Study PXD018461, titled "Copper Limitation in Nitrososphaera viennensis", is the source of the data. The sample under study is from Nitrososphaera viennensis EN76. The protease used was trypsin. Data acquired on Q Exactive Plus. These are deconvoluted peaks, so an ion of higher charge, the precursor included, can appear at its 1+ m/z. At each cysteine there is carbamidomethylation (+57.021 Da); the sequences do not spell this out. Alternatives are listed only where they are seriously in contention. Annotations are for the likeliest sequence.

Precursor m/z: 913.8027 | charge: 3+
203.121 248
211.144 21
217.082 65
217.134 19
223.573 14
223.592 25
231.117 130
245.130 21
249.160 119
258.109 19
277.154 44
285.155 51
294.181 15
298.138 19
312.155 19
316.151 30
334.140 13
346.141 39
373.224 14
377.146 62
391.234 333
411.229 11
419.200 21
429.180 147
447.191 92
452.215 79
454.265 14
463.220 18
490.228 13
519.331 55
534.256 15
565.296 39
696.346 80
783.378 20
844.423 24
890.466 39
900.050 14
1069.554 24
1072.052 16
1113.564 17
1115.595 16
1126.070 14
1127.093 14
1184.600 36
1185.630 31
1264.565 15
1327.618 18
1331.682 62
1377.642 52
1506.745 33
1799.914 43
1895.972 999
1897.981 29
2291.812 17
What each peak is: y2+ 294.181, y3+ 391.234, y4+ 519.331, y9+ 1113.564, y10+ 1184.600, y11+ 1331.682, y16+ 1895.972, b2+ 231.117, b3+ 346.141, b4+ 447.191, b8+ 844.423, y2-NH3+ 277.154, y3-H2O+ 373.224, b4-H2O+ 429.180, a2+ 203.121, internal LP 211.144, internal DT 217.082, internal PF-CO 217.134, internal PF 245.130, internal EQ 258.109, internal IGN 285.155, internal VDT-H2O 298.138, internal VDT 316.151, internal PPEQ 452.215, internal PPEQL 565.296
Possible peptides:
1. MVDTIGNLPPEQLFACYSALKPFK | probable
Chemical formula: C126H195N29O35S2
Matched intensity: 76%
Protein: Poly(3-hydroxyalkanoate) polymerase subunit PhaC (phaC, A0A060HGM9)
Position in protein: 221-244
Order taken from the database: M1-V2, I5-L8, P9-L13, C16-L20, F23-K24